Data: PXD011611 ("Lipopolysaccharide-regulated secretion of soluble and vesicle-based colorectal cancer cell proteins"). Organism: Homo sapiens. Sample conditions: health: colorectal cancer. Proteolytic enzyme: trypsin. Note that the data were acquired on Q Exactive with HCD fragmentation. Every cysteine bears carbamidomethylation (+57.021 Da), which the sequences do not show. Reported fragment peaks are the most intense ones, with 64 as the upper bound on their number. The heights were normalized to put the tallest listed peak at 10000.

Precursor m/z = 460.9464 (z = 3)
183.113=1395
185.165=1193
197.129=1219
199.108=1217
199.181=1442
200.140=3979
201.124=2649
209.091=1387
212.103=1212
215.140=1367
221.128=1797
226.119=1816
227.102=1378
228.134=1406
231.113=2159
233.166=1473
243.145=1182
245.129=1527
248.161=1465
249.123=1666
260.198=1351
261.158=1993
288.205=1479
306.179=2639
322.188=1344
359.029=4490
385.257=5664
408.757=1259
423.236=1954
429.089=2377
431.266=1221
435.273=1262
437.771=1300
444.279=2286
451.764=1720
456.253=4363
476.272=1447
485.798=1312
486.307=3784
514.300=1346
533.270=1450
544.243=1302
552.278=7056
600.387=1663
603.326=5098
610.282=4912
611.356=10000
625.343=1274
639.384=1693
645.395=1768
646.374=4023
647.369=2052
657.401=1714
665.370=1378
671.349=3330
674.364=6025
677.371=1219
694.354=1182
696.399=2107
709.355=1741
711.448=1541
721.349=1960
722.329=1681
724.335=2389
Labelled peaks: 288.205 [y2], 385.257 [y3], 514.300 [y4], 611.356 [y5], 306.179 [y5++], 657.401 [b6], 639.384 [b6-H2O]
Peptide call: KVLQTSLPEPLR (0.90)
Error: +2.7 ppm
Organism: Homo sapiens
Order not fixed by the main ion series: K1-S6, L11-R12
Likely co-fragmented peptide: RALDFAVGEYNK (3+), giving 261.158 [y2], 603.326 [b5], 610.282 [y5], 674.364 [b6], 709.355 [y6]